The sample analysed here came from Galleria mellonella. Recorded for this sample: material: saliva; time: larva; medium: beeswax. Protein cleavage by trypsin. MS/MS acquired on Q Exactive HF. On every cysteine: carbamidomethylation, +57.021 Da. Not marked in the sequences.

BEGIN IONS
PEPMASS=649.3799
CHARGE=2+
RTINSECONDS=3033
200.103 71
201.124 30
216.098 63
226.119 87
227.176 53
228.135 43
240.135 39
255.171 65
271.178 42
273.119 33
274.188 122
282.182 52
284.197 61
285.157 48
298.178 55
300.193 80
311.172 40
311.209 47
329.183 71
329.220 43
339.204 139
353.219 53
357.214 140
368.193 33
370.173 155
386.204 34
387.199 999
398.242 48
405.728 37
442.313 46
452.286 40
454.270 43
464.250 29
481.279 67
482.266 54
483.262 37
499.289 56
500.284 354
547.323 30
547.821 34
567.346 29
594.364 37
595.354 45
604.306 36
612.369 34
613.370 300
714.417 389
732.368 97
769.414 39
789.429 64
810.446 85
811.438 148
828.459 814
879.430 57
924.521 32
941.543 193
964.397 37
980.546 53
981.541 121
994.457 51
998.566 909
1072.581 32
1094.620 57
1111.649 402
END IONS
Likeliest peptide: SVLGLNTLIPDR (very strong)
Error: +3.9 ppm
Explained intensity: 81%
Species: Galleria mellonella
Measured neutral mass: 1296.745 Da
Residues the ladder does not order: S1-V2, P10-R12
Annotated peaks:
387.199: y3
998.566: y9
828.459: y7
1111.649: y10
714.417: y6
500.284: y4
613.370: y5
941.543: y8
370.173: y3-17
811.438: y7-17
357.214: b4
339.204: b4-18
981.541: y9-17
810.446: y7-18
300.193: b3
329.183: internal LNT
216.098: internal NT
284.197: internal LGL
1094.620: y10-17
980.546: y9-18
227.176: internal LI
282.182: b3-18
398.242: internal LGLN
285.157: internal GLN
595.354: y5-18
228.135: internal LN
329.220: a4
311.172: internal LNT-18
452.286: b5-18
483.262: y4-17
405.728: y7-18^2+
386.204: internal GLNT
547.821: y10-17^2+
273.119: y2-17
924.521: y8-17
547.323: y10-18^2+